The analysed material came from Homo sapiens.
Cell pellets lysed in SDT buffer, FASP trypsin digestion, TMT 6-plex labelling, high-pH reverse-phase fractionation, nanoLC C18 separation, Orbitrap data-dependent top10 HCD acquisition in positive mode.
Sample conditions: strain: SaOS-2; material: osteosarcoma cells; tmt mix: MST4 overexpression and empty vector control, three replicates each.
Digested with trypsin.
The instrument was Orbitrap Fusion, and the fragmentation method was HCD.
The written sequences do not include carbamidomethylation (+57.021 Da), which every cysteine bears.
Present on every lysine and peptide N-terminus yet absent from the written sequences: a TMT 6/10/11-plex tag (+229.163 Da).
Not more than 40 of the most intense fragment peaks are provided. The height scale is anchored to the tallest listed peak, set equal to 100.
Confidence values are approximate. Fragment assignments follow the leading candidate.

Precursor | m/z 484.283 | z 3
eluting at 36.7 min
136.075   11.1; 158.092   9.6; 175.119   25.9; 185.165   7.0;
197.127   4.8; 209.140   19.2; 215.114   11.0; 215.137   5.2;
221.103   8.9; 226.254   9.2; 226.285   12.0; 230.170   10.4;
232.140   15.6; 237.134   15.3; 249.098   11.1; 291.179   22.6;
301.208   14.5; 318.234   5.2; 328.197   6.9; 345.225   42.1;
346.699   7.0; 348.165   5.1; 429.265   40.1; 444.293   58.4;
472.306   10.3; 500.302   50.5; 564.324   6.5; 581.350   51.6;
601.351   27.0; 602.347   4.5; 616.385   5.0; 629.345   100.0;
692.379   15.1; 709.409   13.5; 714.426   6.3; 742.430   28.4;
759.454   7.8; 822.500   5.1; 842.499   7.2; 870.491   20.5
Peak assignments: y(1) 175.119; y(2) 232.140; y(3) 345.225; y(4) 444.293; y(5) 581.350; y(5)(2+) 291.179; y(6) 709.409; y(7) 822.500; b(1) 301.208; b(2) 429.265; b(3) 500.302; b(4) 629.345; b(5) 742.430; b(6) 870.491; y(1)-17 158.092; y(2)-17 215.114; y(3)-17 328.197; y(5)-17 564.324; y(6)-17 692.379; y(6)-17(2+) 346.699; b(9)-18(2+) 601.351; a(3) 472.306; int HV-28 209.140; int HV 237.134; whole tag 230.170
Best match: AQAELQHVLGR, 99%
Modified residues: only the fixed ones | Taxon: Homo sapiens